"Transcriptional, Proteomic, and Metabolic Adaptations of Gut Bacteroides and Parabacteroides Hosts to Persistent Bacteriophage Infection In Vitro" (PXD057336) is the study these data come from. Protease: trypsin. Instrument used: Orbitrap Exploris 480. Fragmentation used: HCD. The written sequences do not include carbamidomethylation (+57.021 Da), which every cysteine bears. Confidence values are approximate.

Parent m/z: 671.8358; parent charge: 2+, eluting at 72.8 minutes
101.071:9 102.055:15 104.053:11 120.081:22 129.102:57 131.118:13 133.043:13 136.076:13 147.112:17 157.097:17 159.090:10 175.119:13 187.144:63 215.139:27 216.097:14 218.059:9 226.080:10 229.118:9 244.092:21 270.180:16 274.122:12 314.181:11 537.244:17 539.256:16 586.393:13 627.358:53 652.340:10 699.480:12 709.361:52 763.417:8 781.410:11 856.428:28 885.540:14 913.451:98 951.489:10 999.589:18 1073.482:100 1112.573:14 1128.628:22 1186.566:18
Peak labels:
* 175.119 = y1 +R
* 539.256 = y4 +NSY
* 652.340 = y5 +L
* 709.361 = y6 +G
* 856.428 = y7 +F
* 913.451 = y8 +G
* 1073.482 = y9 +C
* 537.244 = y9^2
* 1186.566 = y10 +I
* 157.097 = b2 +GV
* 270.180 = b3 +I
* 129.102 = a2
* 218.059 = CG internal
* 274.122 = IC internal
* 120.081 = immonium F
* 133.043 = immonium C(cam)
* 136.076 = immonium Y
Suggested sequence: GVICGFGLNSYR
Conf.: probable
Modifications: only the fixed ones
Formula: C59H91N17O17S
Precursor mass error: +5.3 ppm
Intensity explained: 56%
Bond coverage: 8 of 11
Order not shown by the fragments: G1-V2, N9-Y11
Another precursor seems to contribute: TLENGEIALGVVK, 2+, precursor 671.88. Ions: y1 147.112, b2 215.139, y6 586.393, y7 699.480, y9 885.540, y11 1128.628